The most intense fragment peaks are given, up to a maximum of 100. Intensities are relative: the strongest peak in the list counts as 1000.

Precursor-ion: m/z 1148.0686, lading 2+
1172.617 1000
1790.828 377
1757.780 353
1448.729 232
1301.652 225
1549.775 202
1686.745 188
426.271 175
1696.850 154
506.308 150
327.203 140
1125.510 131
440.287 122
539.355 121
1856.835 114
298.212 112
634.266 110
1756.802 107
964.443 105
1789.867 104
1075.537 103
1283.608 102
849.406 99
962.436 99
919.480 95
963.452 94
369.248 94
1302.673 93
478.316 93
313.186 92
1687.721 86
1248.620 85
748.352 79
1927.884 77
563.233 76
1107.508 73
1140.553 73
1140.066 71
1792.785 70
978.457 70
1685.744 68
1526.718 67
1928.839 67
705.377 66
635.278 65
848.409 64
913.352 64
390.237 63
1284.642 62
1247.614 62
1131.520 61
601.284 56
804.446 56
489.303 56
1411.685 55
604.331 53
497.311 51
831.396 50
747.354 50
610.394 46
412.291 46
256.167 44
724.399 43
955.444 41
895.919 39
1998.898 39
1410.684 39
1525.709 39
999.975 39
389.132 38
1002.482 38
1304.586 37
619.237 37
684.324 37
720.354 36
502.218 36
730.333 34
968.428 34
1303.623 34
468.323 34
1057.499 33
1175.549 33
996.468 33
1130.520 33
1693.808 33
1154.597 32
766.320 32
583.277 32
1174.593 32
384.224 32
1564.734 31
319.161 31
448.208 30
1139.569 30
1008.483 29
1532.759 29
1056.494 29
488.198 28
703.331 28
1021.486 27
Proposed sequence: IIAAAVAC(cam)DYTALNTLADEN(deam)GK
Estimated probability: 75%
Runners-up: nothing close
Fragment matches: 298.21 b3; 319.16 y3; 369.25 b4; 412.29 a5; 440.29 b5; 448.21 y4; 539.36 b6; 563.23 y5; 610.39 b7; 634.27 y6; 730.33 y7-NH3; 747.35 y7; 848.41 y8; 955.44 y18-NH3^2+; 962.44 y9; 1057.50 y10-H2O; 1075.54 y10; 1139.57 parent-NH3^2+; 1140.07 parent-NH3^2+ 13C; 1247.61 y12; 1248.62 y12 13C; 1410.68 y13; 1411.69 y13 13C; 1525.71 y14; 1526.72 y14 13C; 1685.74 y15; 1756.80 y16

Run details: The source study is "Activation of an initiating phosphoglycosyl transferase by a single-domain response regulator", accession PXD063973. Sample species: Myxococcus xanthus DK 1622. Experimental condition: strain: DK1622 background; material: cells. Protein cleavage by trypsin. These are HCD spectra acquired on Orbitrap Exploris 480.